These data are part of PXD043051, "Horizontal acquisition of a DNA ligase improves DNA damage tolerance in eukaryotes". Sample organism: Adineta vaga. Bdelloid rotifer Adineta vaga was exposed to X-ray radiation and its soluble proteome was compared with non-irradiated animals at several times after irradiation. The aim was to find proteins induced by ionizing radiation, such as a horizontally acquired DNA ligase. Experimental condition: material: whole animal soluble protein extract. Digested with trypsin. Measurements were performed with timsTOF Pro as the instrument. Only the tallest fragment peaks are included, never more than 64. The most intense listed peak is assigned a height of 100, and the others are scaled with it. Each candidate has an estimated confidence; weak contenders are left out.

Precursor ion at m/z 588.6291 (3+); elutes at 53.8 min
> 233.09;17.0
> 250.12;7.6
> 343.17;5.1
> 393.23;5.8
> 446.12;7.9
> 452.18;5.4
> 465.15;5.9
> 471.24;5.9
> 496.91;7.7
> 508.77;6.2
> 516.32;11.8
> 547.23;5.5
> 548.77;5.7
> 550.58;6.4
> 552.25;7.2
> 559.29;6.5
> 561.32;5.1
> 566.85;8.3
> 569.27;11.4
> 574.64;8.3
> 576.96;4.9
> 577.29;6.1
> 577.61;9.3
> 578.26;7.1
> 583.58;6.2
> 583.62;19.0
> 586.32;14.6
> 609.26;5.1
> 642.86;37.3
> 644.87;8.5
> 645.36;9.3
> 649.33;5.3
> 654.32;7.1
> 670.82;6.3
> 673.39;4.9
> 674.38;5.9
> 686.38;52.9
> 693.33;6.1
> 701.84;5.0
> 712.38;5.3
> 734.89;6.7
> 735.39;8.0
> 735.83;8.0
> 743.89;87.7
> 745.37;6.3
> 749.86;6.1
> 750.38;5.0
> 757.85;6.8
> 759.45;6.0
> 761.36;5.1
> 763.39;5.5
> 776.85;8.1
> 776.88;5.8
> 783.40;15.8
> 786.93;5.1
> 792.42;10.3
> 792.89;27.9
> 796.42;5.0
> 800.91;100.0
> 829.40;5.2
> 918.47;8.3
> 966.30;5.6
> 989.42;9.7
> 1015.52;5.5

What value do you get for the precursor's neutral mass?
M = (m/z − 1.00728) × 3 = 1762.865 Da.

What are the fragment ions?
516.32 is y4, 645.36 is y5 +E, 918.47 is y7 +C(+57.02)L, 1015.52 is y8 +P, 586.32 is y9 2+ +R, 642.86 is y10 2+ +L, 686.38 is y11 2+ +S, 743.89 is y12 2+ +D, 800.91 is y13 2+ +N, 734.89 is y12-H2O 2+, 989.42 is b8-NH3, 250.12 is a2, 735.39 is y12-H2O 2+ 13C

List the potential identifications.
YNDSLRPC(+57.02)LEEIVR (0.99)

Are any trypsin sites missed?
Zero.

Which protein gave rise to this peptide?
DNA/RNA-binding protein Alba-like domain-containing protein (EDS130_LOCUS33268, A0A815HDN9, Adineta ricciae), residues 383 to 396 (not unique: other genes encoding it, 10).

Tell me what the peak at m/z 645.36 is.
mz=645.36; ion=y5; description=the last 5 residues (EEIVR), charge 1+

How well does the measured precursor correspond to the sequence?
Referenced to the computed m/z of 588.6297, the error is -1.0 ppm.